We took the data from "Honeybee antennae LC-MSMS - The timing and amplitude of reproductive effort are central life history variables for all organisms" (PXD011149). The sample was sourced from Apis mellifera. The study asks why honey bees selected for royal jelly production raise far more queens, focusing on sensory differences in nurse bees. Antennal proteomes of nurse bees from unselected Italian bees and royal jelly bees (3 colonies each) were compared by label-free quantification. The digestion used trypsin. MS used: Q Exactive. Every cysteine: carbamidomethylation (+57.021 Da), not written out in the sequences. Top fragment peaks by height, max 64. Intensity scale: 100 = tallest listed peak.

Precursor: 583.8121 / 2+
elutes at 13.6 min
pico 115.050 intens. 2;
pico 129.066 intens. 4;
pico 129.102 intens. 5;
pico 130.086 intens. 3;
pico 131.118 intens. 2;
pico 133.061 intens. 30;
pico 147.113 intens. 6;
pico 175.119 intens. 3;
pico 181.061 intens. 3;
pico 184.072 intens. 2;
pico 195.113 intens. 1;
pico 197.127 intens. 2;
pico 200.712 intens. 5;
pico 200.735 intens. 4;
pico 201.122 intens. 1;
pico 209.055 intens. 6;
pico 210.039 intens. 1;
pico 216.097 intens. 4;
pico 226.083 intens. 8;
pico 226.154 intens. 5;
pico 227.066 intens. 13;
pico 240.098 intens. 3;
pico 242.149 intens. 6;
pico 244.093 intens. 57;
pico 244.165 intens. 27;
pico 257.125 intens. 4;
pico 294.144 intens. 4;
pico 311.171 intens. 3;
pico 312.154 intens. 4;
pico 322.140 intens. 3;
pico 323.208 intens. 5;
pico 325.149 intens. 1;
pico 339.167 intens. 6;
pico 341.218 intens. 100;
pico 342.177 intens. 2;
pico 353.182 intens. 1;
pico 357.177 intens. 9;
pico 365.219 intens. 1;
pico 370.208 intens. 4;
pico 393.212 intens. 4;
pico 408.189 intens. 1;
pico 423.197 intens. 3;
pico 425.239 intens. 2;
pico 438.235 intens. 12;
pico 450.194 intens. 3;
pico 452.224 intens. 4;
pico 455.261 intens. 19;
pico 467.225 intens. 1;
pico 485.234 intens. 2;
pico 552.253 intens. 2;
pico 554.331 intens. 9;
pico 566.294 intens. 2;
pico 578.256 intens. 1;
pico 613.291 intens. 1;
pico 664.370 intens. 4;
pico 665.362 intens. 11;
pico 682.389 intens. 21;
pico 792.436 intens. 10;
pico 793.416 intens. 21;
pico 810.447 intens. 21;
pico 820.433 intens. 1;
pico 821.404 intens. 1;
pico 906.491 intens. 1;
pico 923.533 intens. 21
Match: DQLQQVNPPK
Confidence in the match: 99%
Mods: none
Chemical formula: C50H83N15O17
Calculated monoisotopic mass: 1165.6091 Da
Explained intensity: 77%
Cleavages seen: 8 of 9
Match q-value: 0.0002
Organism: Apis mellifera
Neutral mass: 1165.610 Da
Order not fixed by the main ion series: D1-Q2
Peak assignments:
  129.102 y1-H2O
  130.086 y1-NH3
  147.113 y1
  195.113 int(PP)
  216.097 a2
  226.083 b2-H2O
  226.154 y2-H2O
  227.066 b2-NH3
  242.149 int(QL)
  244.093 b2
  244.165 y2
  257.125 int(QQ)
  311.171 int(VNP)
  323.208 y3-H2O
  339.167 b3-H2O
  341.218 y3
  342.177 int(QVN)
  357.177 b3
  370.208 int(QLQ)
  438.235 y4-NH3
  455.261 y4
  467.225 b4-H2O
  485.234 b4
  554.331 y5
  613.291 b5
  665.362 y6-NH3
  682.389 y6
  793.416 y7-NH3
  810.447 y7
  923.533 y8